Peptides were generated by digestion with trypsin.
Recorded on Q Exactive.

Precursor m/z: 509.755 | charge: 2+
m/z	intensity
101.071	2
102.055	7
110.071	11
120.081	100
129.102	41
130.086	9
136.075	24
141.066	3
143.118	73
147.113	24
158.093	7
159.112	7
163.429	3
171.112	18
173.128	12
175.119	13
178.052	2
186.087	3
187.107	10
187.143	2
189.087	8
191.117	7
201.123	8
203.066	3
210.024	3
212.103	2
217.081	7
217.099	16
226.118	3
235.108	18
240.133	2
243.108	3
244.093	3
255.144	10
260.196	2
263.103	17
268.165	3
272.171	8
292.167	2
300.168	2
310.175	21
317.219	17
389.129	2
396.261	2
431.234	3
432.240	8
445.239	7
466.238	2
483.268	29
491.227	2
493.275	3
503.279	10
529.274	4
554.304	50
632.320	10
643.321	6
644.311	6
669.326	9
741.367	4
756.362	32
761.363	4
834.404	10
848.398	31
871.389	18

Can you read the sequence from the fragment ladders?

The precursor ion (m/z 509.755, charge 2+) has a neutral mass of 1017.495 Da.

y ions: C-terminus first, starting mass water plus a proton (19.018):
y1 147.113: +128.095 = K
y2 260.196: +113.083 = L/I
y3 317.219: +57.023 = G
y4 432.240: +115.021 = D
y5 503.279: +71.039 = A
y6 632.320: +129.041 = E
y7 761.363: +129.043 = E
y8 848.398: +87.035 = S
Final y -> MH+: 170.10 = possibly A + V, or G + L/I

What the steps support is <gap 170.10>SEEADGLK; they leave the rest open. Each L may be isoleucine.

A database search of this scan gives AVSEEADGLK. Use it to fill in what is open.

AV weighs 170.106, for the gap of 170.10.
Whole peptide: calculated 1017.498 Da, measured 1017.495.

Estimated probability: 0.99
Fragment ions: a2+ at 143.118 | y1-H2O+ at 129.102 | y8+ at 848.398 | y1+ at 147.113 | b2+ at 171.112 | y3+ at 317.219 | y5+ at 503.279 | y6+ at 632.320 | y1-NH3+ at 130.086 | y4+ at 432.240 | imm(E) at 102.055 | y7+ at 761.363 | ADG internal at 244.093 | y2+ at 260.196 | b3-H2O+ at 240.133
Probable co-eluting peptide: FDSDAPNPR (2+, m/z 509.73): y1+ at 175.119 | b2+ at 263.103 | y2+ at 272.171 | y4+ at 483.268 | y5+ at 554.304 | y6+ at 669.326 | y7+ at 756.362 | y8+ at 871.389